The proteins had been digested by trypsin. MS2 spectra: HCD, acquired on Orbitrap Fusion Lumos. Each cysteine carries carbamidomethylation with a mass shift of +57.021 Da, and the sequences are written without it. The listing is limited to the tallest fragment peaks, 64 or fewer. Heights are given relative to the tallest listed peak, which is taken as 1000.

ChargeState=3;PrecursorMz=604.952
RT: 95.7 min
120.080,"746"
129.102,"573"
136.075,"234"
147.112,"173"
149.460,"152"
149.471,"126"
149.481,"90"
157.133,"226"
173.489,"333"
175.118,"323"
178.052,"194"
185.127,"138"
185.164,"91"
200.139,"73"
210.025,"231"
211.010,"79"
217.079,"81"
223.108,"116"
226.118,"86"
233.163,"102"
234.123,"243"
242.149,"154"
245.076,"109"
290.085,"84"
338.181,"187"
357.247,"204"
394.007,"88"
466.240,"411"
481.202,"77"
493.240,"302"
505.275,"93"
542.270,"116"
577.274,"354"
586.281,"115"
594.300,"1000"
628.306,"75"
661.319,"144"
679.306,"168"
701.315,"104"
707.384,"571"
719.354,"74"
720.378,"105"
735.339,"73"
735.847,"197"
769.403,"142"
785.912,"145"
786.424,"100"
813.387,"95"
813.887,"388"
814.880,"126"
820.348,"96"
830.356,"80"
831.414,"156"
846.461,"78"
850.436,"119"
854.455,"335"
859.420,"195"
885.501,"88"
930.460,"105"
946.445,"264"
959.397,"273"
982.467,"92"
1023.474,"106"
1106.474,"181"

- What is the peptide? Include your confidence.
    DKNLDDEEFLQQYR, 0.99

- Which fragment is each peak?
  594.300 (y4) | 120.080 (imm F) | 707.384 (y5) | 466.240 (y3) | 577.274 (y4-17) | 854.455 (y6) | 175.118 (y1) | 959.397 (b8) | 136.075 (imm Y) | 338.181 (y2) | 1106.474 (b9) | 242.149 (internal LQ) | 586.281 (b5) | 245.076 (internal DE) | 701.315 (b6) | 226.118 (b2-18) | 830.356 (b7)

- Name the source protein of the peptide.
  Phosducin-like protein (Pdcl, Q9DBX2), residues 128 to 141.

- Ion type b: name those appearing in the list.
  b5, b6, b7, b8 and b9.

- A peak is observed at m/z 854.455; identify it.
  It is y6 at m/z 854.455: the last 6 residues (FLQQYR), charge 1+.